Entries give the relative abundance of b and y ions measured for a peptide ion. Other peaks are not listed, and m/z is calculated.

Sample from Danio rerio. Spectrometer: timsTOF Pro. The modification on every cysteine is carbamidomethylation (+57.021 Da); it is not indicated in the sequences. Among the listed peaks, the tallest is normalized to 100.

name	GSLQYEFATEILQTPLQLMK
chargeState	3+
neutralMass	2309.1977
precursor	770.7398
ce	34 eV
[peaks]
258.145 | 4.9 = b3;
278.153 | 14.6 = y2;
365.220 | 18.3 = y6 2+;
386.203 | 30.6 = b4;
391.237 | 19.8 = y3;
415.744 | 12.2 = y7 2+;
479.773 | 5.5 = y8 2+;
519.296 | 11.2 = y4;
536.315 | 6.5 = y9 2+;
549.267 | 18.4 = b5;
592.857 | 6.4 = y10 2+;
632.380 | 8.6 = y5;
657.378 | 8.1 = y11 2+;
678.309 | 18.0 = b6;
707.902 | 5.0 = y12 2+;
729.433 | 100.0 = y6;
743.421 | 1.0 = y13 2+;
816.955 | 7.6 = y14 2+;
825.378 | 14.0 = b7;
830.480 | 76.6 = y7;
881.476 | 4.7 = y15 2+;
896.415 | 7.1 = b8;
958.539 | 17.0 = y8;
963.008 | 1.0 = y16 2+;
997.463 | 9.2 = b9;
1027.037 | 11.3 = y17 2+;
1071.623 | 6.0 = y9;
1083.579 | 5.0 = y18 2+;
1126.505 | 9.1 = b10;
1184.707 | 2.2 = y10;
1239.589 | 6.9 = b11;
1313.750 | 3.1 = y11;
1352.673 | 3.1 = b12;
1414.797 | 0.9 = y12;
1480.732 | 5.9 = b13;
1485.834 | 1.0 = y13

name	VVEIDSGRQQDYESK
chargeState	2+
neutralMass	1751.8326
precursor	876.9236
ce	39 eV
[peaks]
234.145 | 100.0 = y2;
328.187 | 79.0 = b3;
363.187 | 45.6 = y3;
441.271 | 61.4 = b4;
526.251 | 96.5 = y4;
769.336 | 22.8 = y6;
856.452 | 19.3 = b8

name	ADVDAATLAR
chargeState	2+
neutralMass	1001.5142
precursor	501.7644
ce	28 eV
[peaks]
359.240 | 28.7 = y3;
401.167 | 100.0 = b4;
460.288 | 71.3 = y4;
531.325 | 36.1 = y5;
602.362 | 51.9 = y6;
644.289 | 8.3 = b7;
717.389 | 59.3 = y7;
816.457 | 11.1 = y8;
931.484 | 10.2 = y9

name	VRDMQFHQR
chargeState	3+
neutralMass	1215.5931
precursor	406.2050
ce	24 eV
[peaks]
220.622 | 5.3 = y3 2+;
256.177 | 7.9 = b2;
294.156 | 10.5 = y4 2+;
303.178 | 35.8 = y2;
315.655 | 9.5 = b5 2+;
371.204 | 65.2 = b3;
423.706 | 10.3 = y6 2+;
440.236 | 100.0 = y3;
457.719 | 11.9 = b7 2+;
502.244 | 51.4 = b4;
559.270 | 12.8 = y8 2+;
587.305 | 17.0 = y4;
630.303 | 44.9 = b5;
715.363 | 4.7 = y5;
777.371 | 10.1 = b6;
846.404 | 2.2 = y6;
961.431 | 5.9 = y7

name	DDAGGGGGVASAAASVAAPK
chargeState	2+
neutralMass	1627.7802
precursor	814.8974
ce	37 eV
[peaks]
231.061 | 35.8 = b2;
244.166 | 10.1 = y2;
302.098 | 38.5 = b3;
315.203 | 37.6 = y3;
359.120 | 38.5 = b4;
386.240 | 100.0 = y4;
416.141 | 43.1 = b5;
473.163 | 56.0 = b6;
485.308 | 10.1 = y5;
530.184 | 33.9 = b7;
572.340 | 25.7 = y6;
587.206 | 11.0 = b8;
643.377 | 20.2 = y7;
686.274 | 59.6 = b9;
714.414 | 64.2 = y8;
757.311 | 23.9 = b10;
785.452 | 16.5 = y9;
844.343 | 35.8 = b11;
872.484 | 8.3 = y10;
915.380 | 35.8 = b12;
943.521 | 22.0 = y11;
986.417 | 41.3 = b13

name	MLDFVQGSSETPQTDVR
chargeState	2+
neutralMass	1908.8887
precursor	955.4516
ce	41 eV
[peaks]
245.132 | 79.7 = b2;
274.187 | 87.5 = y2;
360.159 | 62.5 = b3;
389.214 | 65.6 = y3;
490.262 | 34.4 = y4;
507.227 | 100.0 = b4;
606.296 | 81.2 = b5;
715.373 | 76.6 = y6;
734.354 | 78.1 = b6;
791.376 | 39.1 = b7;
816.421 | 42.2 = y7;
878.408 | 32.8 = b8;
945.464 | 71.9 = y8;
965.440 | 20.3 = b9;
1032.496 | 32.8 = y9;
1094.482 | 35.9 = b10;
1119.528 | 39.1 = y10;
1176.549 | 15.6 = y11

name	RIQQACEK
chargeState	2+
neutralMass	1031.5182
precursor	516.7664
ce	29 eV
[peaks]
270.192 | 30.0 = b2;
398.251 | 68.2 = b3;
436.186 | 43.6 = y3;
507.223 | 40.0 = y4;
526.310 | 66.4 = b4;
597.347 | 100.0 = b5;
635.282 | 9.1 = y5;
757.377 | 39.1 = b6;
763.340 | 8.2 = y6;
876.424 | 9.1 = y7;
886.420 | 40.0 = b7

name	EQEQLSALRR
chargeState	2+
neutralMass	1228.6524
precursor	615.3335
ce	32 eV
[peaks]
258.108 | 73.4 = b2;
331.220 | 60.7 = y2;
387.151 | 50.6 = b3;
444.304 | 35.4 = y3;
515.210 | 27.9 = b4;
515.341 | 30.4 = y4;
602.373 | 100.0 = y5;
715.326 | 11.4 = b6;
715.457 | 55.7 = y6;
786.363 | 51.9 = b7;
843.516 | 78.5 = y7;
972.559 | 51.9 = y8;
1055.548 | 48.1 = b9

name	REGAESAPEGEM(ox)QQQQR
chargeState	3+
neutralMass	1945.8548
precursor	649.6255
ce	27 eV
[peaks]
216.122 | 69.8 = y3 2+;
286.151 | 65.1 = b2;
303.178 | 51.2 = y2;
315.646 | 12.8 = b6 2+;
343.172 | 74.4 = b3;
344.180 | 64.0 = y5 2+;
351.164 | 30.2 = b7 2+;
399.691 | 26.7 = b8 2+;
414.210 | 24.4 = b4;
417.698 | 100.0 = y6 2+;
431.236 | 100.0 = y3;
464.212 | 44.2 = b9 2+;
482.219 | 67.4 = y7 2+;
492.723 | 65.1 = b10 2+;
510.730 | 48.8 = y8 2+;
543.252 | 52.3 = b5;
557.244 | 70.9 = b11 2+;
559.295 | 94.2 = y4;
623.778 | 59.3 = y10 2+;
630.284 | 69.8 = b6;
630.762 | 50.0 = b12 2+;
659.296 | 76.8 = y11 2+;
687.353 | 37.2 = y5;
694.791 | 45.3 = b13 2+;
701.321 | 59.3 = b7;
758.820 | 61.6 = b14 2+;
831.363 | 39.5 = y15 2+;
834.389 | 27.9 = y6;
886.879 | 52.3 = b16 2+;
927.417 | 23.3 = b9;
963.431 | 11.6 = y7;
984.438 | 23.3 = b10;
1020.453 | 37.2 = y8;
1113.481 | 12.8 = b11;
1149.495 | 51.2 = y9;
1260.516 | 32.6 = b12

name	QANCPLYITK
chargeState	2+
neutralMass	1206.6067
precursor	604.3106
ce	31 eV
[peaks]
248.160 | 9.3 = y2;
314.146 | 53.6 = b3;
361.245 | 40.2 = y3;
474.177 | 37.1 = b4;
524.308 | 83.5 = y4;
637.392 | 38.1 = y5;
684.313 | 29.9 = b6;
734.445 | 100.0 = y6;
847.377 | 24.7 = b7;
894.475 | 13.4 = y7;
960.461 | 20.6 = b8;
1008.518 | 43.3 = y8;
1061.508 | 39.2 = b9;
1079.555 | 53.6 = y9